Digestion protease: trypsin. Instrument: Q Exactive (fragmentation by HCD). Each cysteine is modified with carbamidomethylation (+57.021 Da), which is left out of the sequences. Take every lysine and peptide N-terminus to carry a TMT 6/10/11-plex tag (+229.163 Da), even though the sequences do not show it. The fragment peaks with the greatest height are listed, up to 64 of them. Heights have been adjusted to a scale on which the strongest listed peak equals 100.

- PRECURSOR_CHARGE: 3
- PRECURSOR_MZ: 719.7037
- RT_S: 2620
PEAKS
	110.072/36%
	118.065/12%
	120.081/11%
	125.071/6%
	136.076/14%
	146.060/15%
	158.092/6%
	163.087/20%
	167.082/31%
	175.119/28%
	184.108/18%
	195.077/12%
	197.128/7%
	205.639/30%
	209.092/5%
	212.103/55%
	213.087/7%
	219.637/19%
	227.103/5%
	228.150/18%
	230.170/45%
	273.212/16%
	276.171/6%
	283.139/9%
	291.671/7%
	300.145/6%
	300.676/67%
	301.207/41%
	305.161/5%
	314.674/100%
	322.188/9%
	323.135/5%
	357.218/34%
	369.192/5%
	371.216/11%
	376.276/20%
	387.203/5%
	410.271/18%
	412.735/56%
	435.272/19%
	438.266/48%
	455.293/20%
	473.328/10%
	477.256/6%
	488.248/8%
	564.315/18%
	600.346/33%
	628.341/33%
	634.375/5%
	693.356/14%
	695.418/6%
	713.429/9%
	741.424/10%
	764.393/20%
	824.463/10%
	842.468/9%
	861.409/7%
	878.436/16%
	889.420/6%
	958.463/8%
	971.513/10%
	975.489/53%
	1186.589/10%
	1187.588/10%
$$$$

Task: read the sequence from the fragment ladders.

The 3+ precursor ion, m/z 719.7037, has neutral mass 2156.089 Da.

y-ion series, C-terminus onward, starting at 19.018 (water plus a proton):
y1 175.119: +156.101 = R
y2 322.188: +147.069 = F
y3 435.272: +113.084 = L/I
y4 564.315: +129.043 = E
y5 693.356: +129.041 = E
y6 764.393: +71.037 = A
y7 878.436: +114.043 = N
y8 975.489: +97.053 = P
y10 1186.589: +211.100 = a gap that could be N + P
Whole peptide (MH+) minus the last y ion: 970.51 = a stretch that the mass alone does not identify

In the b series, reading runs from the N-terminus and begins at a proton (1.007):
b1 301.207: +300.200 = A with the terminal +229.16
b2 438.266: +137.059 = H
b3 628.341: +190.075 = W(+3.99)
b4 741.424: +113.083 = L/I
b5 842.468: +101.044 = T
b6 971.513: +129.045 = E

Sequence with mass gaps: AHW(+3.99)LTE<gap 211.100>PNAEELFR. Any L could be I.

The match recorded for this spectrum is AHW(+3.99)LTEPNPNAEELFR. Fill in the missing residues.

PN accounts for the 211.100 gap (calc. 211.096).
Total: 2156.085 Da calculated, 2156.089 Da from the precursor.

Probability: 90%
What each peak is: 175.119 [y1], 322.188 [y2], 435.272 [y3], 564.315 [y4], 693.356 [y5], 764.393 [y6], 878.436 [y7], 975.489 [y8], 488.248 [y8++], 1186.589 [y10], 301.207 [b1], 438.266 [b2], 219.637 [b2++], 628.341 [b3], 314.674 [b3++], 741.424 [b4], 371.216 [b4++], 842.468 [b5], 971.513 [b6], 158.092 [y1-NH3], 305.161 [y2-NH3], 861.409 [y7-NH3], 958.463 [y8-NH3], 824.463 [b5-H2O], 412.735 [b5-H2O++], 477.256 [b6-H2O++], 273.212 [a1], 410.271 [a2], 600.346 [a3], 713.429 [a4], 184.108 [internal PN-CO], 209.092 [internal EP-H2O], 212.103 [internal PN], 227.103 [internal EP], 283.139 [internal PNA], 110.072 [immonium H], 120.081 [immonium F], 230.170 [tag ion], 1187.588 [y10 13C]